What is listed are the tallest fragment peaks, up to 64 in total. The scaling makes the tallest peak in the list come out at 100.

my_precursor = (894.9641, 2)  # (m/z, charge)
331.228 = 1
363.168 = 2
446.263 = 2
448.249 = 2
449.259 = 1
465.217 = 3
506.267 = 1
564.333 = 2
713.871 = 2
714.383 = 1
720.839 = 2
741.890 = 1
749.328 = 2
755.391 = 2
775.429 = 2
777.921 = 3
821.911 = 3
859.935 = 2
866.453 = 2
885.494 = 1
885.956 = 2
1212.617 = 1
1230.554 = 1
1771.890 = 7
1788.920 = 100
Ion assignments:
y3	331.228
y4	446.263
y7	775.429
y11	1212.617
y13(2+)	713.871
y14(2+)	777.921
b3	363.168
b11	1230.554
b15(2+)	821.911
y8-H2O	885.494
b13-H2O(2+)	720.839
precursor-H2O(2+)	885.956
precursor	1788.920
Sequences that fit: {"AYQLTGDHKTDLDAIK": "near certain"}
Mods: none; Calculated mass: 1787.9054 Da; Mass error: +4.6 ppm; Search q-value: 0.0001; Residues whose order the peaks leave open: A1-Y2, L4-T5, G6-K9, T10-D11, A14-I15

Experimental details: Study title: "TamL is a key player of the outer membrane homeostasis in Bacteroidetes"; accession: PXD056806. This sample is of Flavobacterium johnsoniae origin. Recorded for this sample: medium: CYE medium. Proteins were proteolysed with trypsin. What were the spectra measured on? timsTOF Pro.